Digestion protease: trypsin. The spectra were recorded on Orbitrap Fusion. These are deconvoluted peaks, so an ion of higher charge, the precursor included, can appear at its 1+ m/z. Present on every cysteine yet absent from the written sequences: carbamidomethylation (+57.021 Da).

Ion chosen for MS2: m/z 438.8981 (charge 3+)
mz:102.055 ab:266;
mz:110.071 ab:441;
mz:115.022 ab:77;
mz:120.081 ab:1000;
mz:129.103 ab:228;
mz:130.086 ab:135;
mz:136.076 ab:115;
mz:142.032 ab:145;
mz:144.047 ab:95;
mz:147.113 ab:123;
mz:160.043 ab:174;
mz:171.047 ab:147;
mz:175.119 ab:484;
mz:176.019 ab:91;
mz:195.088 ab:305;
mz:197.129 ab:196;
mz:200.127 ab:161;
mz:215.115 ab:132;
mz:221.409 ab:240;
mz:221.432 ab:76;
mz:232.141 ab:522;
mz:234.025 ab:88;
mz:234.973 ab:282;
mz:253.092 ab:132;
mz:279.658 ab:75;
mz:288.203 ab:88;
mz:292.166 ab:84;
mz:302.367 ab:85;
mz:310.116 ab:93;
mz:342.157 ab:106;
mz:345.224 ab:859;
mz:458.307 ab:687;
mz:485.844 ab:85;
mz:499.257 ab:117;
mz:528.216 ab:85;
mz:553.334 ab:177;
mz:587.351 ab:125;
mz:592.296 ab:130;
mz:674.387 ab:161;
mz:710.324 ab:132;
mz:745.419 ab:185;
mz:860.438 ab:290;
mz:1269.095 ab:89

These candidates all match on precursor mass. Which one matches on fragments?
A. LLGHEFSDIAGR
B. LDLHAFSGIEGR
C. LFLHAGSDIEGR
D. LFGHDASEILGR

Candidate D, LFGHDASEILGR. How many b and y ions does each candidate match? 2 for A, 2 for B, 2 for C and 8 for D.

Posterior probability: 0.99
Peak identities:
- y1 +R, 175.119
- y2 +G, 232.141
- y3 +L, 345.224
- y4 +I, 458.307
- y5 +E, 587.351
- y6 +S, 674.387
- y7 +A, 745.419
- y9++ +HD, 499.257
- y2-NH3, 215.115
- y11-H2O++, 592.296
- b7-H2O, 710.324
- internal GH, 195.088
- internal HD, 253.092
- internal GHD, 310.116
- internal FGH, 342.157
- imm E, 102.055
- imm H, 110.071
- imm F, 120.081